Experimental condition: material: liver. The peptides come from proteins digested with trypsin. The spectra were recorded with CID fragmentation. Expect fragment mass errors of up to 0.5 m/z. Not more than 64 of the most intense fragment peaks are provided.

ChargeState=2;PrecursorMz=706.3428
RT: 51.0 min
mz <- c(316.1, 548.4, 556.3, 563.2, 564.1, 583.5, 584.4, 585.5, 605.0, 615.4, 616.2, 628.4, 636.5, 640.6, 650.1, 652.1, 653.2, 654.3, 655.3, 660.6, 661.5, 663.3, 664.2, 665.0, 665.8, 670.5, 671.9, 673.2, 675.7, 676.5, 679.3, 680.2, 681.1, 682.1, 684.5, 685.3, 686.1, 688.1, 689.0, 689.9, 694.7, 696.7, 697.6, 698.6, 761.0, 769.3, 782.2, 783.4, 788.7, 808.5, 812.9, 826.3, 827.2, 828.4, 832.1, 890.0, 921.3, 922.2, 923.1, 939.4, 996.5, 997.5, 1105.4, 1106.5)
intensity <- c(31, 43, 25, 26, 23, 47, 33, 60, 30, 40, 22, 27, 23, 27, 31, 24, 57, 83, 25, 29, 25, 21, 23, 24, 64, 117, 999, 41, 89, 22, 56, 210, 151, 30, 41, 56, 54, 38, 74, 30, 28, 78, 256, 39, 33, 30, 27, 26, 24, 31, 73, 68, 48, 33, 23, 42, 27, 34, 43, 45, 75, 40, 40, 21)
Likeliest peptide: (cam)-RDSFPNFLAC(cam)K
ID confidence: 0.30
Other contenders: RD(cam)SFPNFLAC(cam)K, 0.05; anything else, 0.65
The fragments leave the site open.
Precursor neutral mass: 1410.671 Da
Matched peaks, assuming the first: 996.5 y8; 563.2 b4; 921.3 b7 +PNF; 697.6 precursor-H2O++; 997.5 y8 iso1